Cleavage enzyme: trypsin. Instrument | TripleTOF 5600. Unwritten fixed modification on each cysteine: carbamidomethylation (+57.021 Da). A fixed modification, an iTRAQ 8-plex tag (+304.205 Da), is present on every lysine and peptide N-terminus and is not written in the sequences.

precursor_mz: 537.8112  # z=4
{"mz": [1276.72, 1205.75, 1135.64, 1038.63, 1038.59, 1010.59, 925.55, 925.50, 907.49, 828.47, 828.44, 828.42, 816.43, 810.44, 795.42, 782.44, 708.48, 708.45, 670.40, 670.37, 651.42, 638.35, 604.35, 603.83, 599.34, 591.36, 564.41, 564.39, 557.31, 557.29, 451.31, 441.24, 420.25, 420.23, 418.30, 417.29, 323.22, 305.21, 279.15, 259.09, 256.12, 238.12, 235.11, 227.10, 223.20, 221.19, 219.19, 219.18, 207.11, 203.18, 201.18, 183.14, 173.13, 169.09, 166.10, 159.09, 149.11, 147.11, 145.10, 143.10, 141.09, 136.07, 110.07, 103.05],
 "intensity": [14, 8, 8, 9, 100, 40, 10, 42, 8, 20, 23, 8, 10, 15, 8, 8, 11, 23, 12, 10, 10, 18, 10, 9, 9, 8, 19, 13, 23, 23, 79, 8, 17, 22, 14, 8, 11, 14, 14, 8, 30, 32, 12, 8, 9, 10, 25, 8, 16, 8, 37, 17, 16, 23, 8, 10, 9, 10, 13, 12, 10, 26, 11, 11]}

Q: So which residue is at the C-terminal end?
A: K (lysine).

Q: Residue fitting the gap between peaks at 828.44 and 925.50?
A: Gap of 97.06 observed, consistent with residue mass 97.05 for proline (P).

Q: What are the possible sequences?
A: N[Deamidated]HLTGPIPASFGSLK
Certainty: very high

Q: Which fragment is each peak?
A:
110.07  imm(H)
279.15  b2^2+
305.21  intact tag
420.25  b1
451.31  y1
564.41  y2
603.83  b9^2+
638.35  b10-18^2+
708.45  y4
810.44  b5-18
828.44  b5
907.49  b6-18
925.50  b6
1010.59  a7
1038.59  b7
1135.64  b8

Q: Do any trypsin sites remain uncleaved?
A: No.

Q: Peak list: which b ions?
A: b1, b2, b5, b6, b7, b8 and b9.

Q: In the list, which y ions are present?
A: y1, y2 and y4.